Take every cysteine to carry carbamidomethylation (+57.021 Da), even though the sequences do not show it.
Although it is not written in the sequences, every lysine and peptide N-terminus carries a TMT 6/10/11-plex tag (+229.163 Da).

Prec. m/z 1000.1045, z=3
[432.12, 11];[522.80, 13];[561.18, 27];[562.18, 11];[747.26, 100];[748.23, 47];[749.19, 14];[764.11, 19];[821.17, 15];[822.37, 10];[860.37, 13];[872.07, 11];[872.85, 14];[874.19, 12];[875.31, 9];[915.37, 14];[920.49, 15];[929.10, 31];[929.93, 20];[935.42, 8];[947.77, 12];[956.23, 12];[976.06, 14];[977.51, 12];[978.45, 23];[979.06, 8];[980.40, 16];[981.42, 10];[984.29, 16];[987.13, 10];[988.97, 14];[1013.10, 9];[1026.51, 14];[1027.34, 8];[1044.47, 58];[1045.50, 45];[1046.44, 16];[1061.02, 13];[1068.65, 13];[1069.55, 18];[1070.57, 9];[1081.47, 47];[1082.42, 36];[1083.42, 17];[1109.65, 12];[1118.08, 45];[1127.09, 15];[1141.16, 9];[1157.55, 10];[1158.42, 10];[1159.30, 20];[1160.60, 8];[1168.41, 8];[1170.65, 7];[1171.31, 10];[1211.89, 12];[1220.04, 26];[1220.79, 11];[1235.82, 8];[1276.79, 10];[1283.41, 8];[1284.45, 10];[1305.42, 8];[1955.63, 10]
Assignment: TEDVM(ox)FISDNES(ph)FNPSLWEEQR
Match confidence: 0.98
Modifications: oxidation on M5 and phosphorylation on S12 | Elemental formula: C124[13C]4H190N30[15N]O48PS | Calculated mass: 2997.2942 Da | Share of listed intensity explained: 49% | Backbone bonds with an ion: 10 of 21 | Source protein: Erbin (ERBIN, Q96RT1) | Position in protein: 433-454 | Protein's organism: Homo sapiens | Neutral mass: 2997.292 Da | Order taken from the database: T1-I7, D9-E11, P15-S16, E20-R22
Marked peaks: 432.12 is y3, 522.80 is y8++, 561.18 is y4, 562.18 is y4 isotope, 747.26 is y5, 748.23 is y5 isotope, 764.11 is b11++, 860.37 is y6, 872.07 is b13-H3PO4++, 929.10 is b14-H3PO4++, 977.51 is b15-H3PO4++, 1026.51 is b15++ or y8-H2O, 1044.47 is y8, 1045.50 is y8 isotope, 1061.02 is b16-H2O++, 1081.47 is b7, 1082.42 is b7 isotope, 1158.42 is y9, 1168.41 is b8, 1170.65 is b18-H3PO4++, 1284.45 is b19++, 1305.42 is y10

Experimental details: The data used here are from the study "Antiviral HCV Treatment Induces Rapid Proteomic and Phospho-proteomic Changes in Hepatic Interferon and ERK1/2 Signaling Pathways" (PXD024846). The origin of the sample is Homo sapiens. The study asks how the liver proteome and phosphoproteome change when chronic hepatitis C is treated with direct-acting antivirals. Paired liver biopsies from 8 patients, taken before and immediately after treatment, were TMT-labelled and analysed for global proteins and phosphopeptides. The sample: material: liver biopsy; clinical group: chronic hepatitis C virus infection; treatment: before and after direct-acting antiviral therapy mixed in TMT plex. Acquisition was done on Orbitrap Fusion. Expect fragment mass errors of up to 0.5 m/z.